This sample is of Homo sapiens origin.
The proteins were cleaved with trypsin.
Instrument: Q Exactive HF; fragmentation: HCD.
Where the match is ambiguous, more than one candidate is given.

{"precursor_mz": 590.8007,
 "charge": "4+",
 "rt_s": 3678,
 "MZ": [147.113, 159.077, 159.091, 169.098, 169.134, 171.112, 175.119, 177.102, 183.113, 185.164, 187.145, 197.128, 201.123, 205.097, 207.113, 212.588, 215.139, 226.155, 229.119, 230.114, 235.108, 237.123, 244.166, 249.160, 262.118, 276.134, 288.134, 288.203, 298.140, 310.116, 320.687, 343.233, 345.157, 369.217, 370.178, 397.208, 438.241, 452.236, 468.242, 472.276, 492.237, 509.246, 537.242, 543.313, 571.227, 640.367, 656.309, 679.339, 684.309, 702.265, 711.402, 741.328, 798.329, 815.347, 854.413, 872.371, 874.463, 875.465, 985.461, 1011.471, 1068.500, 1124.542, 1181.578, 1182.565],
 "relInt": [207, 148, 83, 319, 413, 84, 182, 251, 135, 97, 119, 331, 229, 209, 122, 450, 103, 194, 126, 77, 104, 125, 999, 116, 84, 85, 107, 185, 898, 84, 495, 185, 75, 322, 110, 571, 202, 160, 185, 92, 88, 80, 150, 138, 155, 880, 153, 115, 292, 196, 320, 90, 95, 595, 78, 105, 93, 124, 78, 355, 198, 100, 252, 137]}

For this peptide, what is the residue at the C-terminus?
Lysine (K).

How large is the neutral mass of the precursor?
Computed: 2359.174 Da. Method: (m/z − 1.00728) × 4.

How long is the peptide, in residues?
Peptide length = 22 residues.

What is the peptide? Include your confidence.
LNDGHFMPVLGFGTYAPAEVPK
Conf.: 98%
Close rivals: none

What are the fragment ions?
mz,ion
147.113,y1
226.155,y2-H2O
244.166,y2
262.118,GFG internal
298.140,PAE internal
310.116,DGH internal
320.687,y6++
343.233,y3
397.208,PAEV internal
472.276,y4
509.246,a5
537.242,b5
543.313,y5
640.367,y6
656.309,b12-NH3++
684.309,b6
711.402,y7
798.329,b7-NH3
815.347,b7
874.463,y8
1011.471,b9
1124.542,b10
1181.578,b11

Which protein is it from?
Aldo-keto reductase family 1 member C1 (AKR1C1, Q04828), residues 10 to 31 (shared; other genes: 1).